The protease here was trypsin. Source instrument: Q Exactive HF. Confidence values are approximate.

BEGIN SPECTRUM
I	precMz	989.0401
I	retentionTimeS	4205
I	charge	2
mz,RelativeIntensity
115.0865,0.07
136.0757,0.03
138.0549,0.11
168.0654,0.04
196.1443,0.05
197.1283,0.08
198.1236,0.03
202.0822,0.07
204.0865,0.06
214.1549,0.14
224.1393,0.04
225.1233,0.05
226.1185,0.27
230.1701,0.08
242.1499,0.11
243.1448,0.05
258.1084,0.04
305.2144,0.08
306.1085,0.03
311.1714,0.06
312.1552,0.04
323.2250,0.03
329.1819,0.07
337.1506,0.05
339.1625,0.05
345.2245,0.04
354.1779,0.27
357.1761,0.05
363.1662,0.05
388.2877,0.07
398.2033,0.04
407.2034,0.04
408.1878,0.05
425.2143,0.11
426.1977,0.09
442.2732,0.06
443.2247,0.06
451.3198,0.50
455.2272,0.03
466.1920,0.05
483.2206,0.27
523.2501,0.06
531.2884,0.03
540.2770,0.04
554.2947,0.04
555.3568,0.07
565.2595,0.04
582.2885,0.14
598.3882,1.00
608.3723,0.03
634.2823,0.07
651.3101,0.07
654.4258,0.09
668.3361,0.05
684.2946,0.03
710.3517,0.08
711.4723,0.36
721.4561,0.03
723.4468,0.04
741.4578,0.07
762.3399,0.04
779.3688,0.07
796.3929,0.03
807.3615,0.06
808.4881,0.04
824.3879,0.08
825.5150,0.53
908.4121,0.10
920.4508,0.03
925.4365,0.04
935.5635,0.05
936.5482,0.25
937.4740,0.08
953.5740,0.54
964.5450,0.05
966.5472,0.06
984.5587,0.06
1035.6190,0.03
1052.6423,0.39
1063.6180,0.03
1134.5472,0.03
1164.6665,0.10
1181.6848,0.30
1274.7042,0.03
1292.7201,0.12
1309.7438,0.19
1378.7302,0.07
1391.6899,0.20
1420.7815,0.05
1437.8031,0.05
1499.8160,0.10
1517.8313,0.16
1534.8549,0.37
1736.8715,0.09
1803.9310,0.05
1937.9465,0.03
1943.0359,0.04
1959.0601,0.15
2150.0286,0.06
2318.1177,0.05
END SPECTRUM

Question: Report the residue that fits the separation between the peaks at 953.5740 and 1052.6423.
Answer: Between the peaks lies a gap of 99.0683, matching valine (V), for which the residue mass is 99.0684.

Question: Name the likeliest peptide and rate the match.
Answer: {"QLSNPQQEVQNIFK[TMTpro]": 0.99}

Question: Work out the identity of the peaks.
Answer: 598.3882 y2, 953.5740 y5, 825.5150 y4, 451.3198 y1, 1052.6423 y6, 1534.8549 y10, 711.4723 y3, 1181.6848 y7, 483.2206 int(PQQE), 354.1779 int(PQQ), 226.1185 int(PQ), 936.5482 y5-NH3, 1309.7438 y8, 1517.8313 y10-NH3, 214.1549 a2, 582.2885 int(PQQEV), 1292.7201 y8-NH3, 242.1499 b2, 425.2143 b4-H2O, 908.4121 b8-NH3, 1164.6665 y7-NH3, 426.1977 b4-NH3, 710.3517 int(PQQEVQ), 305.2144 cleaved tag, 779.3688 b7-NH3, 329.1819 b3, 651.3101 b6-NH3, 202.0822 int(SN), 311.1714 b3-H2O, 443.2247 b4, 523.2501 b5-NH3, 1437.8031 y9, 1420.7815 y9-NH3, 668.3361 b6, 357.1761 int(QEV), 225.1233 b2-NH3, 224.1393 b2-H2O, 808.4881 y4-NH3, 540.2770 b5, 258.1084 int(QE), 925.4365 b8, 312.1552 b3-NH3, 1035.6190 y6-NH3, 796.3929 b7, 198.1236 int(PQ-CO), 1134.5472 b10-H2O

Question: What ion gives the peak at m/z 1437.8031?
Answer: The peak at m/z 1437.8031 belongs to y9, i.e. the last 9 residues (QQEVQNIFK), charge 1+.

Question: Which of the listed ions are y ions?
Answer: y1, y2, y3, y4, y5, y6, y7, y8, y9 and y10.